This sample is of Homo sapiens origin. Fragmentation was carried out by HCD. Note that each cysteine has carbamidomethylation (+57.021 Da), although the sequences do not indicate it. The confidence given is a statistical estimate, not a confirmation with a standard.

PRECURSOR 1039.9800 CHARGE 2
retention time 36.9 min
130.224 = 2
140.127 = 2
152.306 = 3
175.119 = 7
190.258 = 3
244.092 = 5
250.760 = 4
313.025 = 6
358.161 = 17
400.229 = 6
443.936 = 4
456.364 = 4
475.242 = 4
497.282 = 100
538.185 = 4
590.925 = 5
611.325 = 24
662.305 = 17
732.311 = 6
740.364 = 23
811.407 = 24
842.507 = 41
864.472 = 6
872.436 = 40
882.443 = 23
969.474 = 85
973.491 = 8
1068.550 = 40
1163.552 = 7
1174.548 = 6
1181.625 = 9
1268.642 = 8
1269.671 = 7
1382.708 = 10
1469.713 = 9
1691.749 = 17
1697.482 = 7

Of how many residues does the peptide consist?
The peptide has 21 residues.

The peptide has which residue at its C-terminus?
It is arginine (R).

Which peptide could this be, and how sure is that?
1. SSSSSSSSNSLVSAAENPPQR (0.99)

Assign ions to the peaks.
497.282 y4 | 969.474 y9 | 1068.550 y10 | 811.407 y7 | 611.325 y5 | 882.443 y8 | 740.364 y6 | 1382.708 y13 | 1181.625 y11 | 175.119 y1 | 400.229 y3 | 244.092 b3-H2O